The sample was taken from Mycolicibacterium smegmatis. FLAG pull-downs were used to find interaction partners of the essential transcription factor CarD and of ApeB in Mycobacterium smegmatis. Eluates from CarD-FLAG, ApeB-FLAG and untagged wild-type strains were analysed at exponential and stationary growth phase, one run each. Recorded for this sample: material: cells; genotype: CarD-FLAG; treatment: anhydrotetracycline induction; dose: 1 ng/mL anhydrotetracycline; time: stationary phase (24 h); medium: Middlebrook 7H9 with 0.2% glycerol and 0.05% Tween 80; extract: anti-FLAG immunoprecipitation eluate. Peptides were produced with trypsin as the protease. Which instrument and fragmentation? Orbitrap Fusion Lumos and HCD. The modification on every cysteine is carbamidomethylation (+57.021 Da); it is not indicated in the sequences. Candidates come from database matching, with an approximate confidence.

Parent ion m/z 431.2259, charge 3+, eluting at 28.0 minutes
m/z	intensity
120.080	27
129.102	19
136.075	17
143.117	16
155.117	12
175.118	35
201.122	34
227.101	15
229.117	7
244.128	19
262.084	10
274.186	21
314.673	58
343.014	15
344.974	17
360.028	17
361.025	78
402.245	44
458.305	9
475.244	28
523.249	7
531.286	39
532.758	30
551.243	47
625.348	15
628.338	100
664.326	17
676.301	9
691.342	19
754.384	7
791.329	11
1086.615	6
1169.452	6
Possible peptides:
* KDSGYLPELNR [0.99]
Formula: C56H90N16O19 | Monoisotopic mass: 1290.6568 Da | Mass error: -0.7 ppm | Share of listed intensity explained: 49% | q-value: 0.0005 | Residues the ladder does not order: K1-D2, S3-Y5, L9-N10
Interpreted peaks:
120.080	27	?
129.102	19	?
136.075	17	imm(Y)
143.117	16	?
155.117	12	?
175.118	35	y1
201.122	34	?
227.101	15	b2-NH3
229.117	7	?
244.128	19	b2
262.084	10	?
274.186	21	?
314.673	58	y5^2+
343.014	15	?
344.974	17	?
360.028	17	?
361.025	78	?
402.245	44	y3
458.305	9	?
475.244	28	?
523.249	7	a5
531.286	39	y4
532.758	30	?
551.243	47	b5
625.348	15	?
628.338	100	y5
664.326	17	b6
676.301	9	?
691.342	19	?
754.384	7	?
791.329	11	?
1086.615	6	?
1169.452	6	?